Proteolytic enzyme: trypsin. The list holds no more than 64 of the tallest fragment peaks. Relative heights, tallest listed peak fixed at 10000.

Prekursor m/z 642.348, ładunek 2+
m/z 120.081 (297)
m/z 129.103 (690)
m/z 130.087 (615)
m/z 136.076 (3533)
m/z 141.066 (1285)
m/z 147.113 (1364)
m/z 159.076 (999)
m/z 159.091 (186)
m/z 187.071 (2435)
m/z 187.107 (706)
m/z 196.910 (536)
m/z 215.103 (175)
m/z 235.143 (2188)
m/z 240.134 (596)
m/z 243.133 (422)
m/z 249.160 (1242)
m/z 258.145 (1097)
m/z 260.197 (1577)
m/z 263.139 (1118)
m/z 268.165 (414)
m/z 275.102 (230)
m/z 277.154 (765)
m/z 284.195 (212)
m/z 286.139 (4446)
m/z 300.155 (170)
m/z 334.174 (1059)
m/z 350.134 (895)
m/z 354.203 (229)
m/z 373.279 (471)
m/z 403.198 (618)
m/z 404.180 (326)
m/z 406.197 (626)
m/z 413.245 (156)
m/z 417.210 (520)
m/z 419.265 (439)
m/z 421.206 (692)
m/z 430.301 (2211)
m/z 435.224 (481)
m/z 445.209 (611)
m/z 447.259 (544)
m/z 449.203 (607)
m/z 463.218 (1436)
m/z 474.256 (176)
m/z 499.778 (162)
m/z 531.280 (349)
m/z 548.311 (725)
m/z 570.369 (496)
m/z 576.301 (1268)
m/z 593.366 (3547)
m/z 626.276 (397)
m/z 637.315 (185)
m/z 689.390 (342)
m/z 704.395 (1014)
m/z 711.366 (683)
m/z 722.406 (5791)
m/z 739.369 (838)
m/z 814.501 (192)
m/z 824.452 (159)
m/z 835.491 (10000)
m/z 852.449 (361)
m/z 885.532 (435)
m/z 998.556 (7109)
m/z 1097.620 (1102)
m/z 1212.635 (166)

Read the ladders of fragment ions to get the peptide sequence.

Since the precursor at m/z 642.348 has charge 2+, its neutral mass is 1282.681 Da.

With water plus a proton (19.018) as the starting point, the y ladder from the C-terminus reads:
y1 147.113: +128.095 = K
y2 260.197: +113.084 = L/I
y3 373.279: +113.082 = L/I
y4 430.301: +57.022 = G
y5 593.366: +163.065 = Y
y6 722.406: +129.040 = E
y7 835.491: +113.085 = L/I
y8 998.556: +163.065 = Y
y9 1097.620: +99.064 = V
Remainder from the last y ion to MH+: 186.07 = possibly W, or A + D, or E + G

b-ion ladder, read starting at the N-terminus, from a single proton (1.007):
b 187.071: +186.064 = possibly W, or A + D, or E + G
b 286.139: +99.068 = V
b 449.203: +163.064 = Y

Reading, N- to C-terminus: <gap 186.064>VYLEYGLLK (unresolved stretches are given as masses). L is written for L/I.

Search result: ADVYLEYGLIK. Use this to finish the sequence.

186.064 = AD (calculated 186.064)
Calculated mass 1282.681 Da; observed 1282.681 Da.

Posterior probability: 0.99
Assignments:
147.11 → y1+
260.20 → y2+
373.28 → y3+
430.30 → y4+
593.37 → y5+
722.41 → y6+
835.49 → y7+
998.56 → y8+
499.78 → y8++
1097.62 → y9+
187.07 → b2+
286.14 → b3+
449.20 → b4+
129.10 → y1-H2O+
130.09 → y1-NH3+
704.40 → y6-H2O+
159.08 → a2+
258.15 → a3+
421.21 → a4+
187.11 → internal DV-CO
215.10 → internal DV
235.14 → internal VY-CO
243.13 → internal LE
249.16 → internal YL-CO
263.14 → internal VY
277.15 → internal YL
284.20 → internal GLI
334.17 → internal YGL
350.13 → internal EYG
406.20 → internal YLE
447.26 → internal YGLI
463.22 → internal LEYG
136.08 → imm. Y